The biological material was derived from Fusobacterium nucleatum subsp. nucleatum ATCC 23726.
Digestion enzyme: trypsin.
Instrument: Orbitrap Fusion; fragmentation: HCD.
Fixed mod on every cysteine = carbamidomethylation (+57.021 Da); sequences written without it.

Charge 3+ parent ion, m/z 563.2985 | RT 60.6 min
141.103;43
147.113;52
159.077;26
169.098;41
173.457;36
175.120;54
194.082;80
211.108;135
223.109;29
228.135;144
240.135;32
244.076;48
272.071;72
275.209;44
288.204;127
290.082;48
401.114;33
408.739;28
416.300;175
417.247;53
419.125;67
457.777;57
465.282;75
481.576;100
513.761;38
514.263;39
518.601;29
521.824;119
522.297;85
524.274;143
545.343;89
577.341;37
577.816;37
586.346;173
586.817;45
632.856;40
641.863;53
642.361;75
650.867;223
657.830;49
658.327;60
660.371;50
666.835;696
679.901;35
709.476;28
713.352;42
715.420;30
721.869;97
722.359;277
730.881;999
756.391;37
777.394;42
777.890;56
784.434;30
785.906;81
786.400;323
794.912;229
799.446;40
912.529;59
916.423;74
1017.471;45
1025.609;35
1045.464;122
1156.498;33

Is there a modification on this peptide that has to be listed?
No, nothing to report.

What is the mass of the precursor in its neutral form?
M = (m/z − 1.00728) × 3 = 1686.874 Da.

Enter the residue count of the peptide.
13 amino acid residues.

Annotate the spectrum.
147.113 = y1 +K, 416.300 = y3 +IR, 545.343 = y4 +E, 660.371 = y5 +D, 408.739 = y6++ +R, 465.282 = y7++ +L, 521.824 = y8++ +I, 586.346 = y9++ +E, 650.867 = y10++ +E, 730.881 = y11++ +C, 794.912 = y12++ +Q, 228.135 = b2 +VQ, 642.361 = y5-H2O, 799.446 = y6-NH3, 912.529 = y7-NH3, 1025.609 = y8-NH3, 577.341 = y9-H2O++, 641.863 = y10-H2O++, 785.906 = y12-H2O++, 786.400 = y12-NH3++, 211.108 = b2-NH3, 272.071 = int CE-H2O, 290.082 = int CE, 401.114 = int CEE-H2O, 419.125 = int CEE, 514.263 = int LRDE

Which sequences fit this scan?
VQCEEILRDEIRK (99%)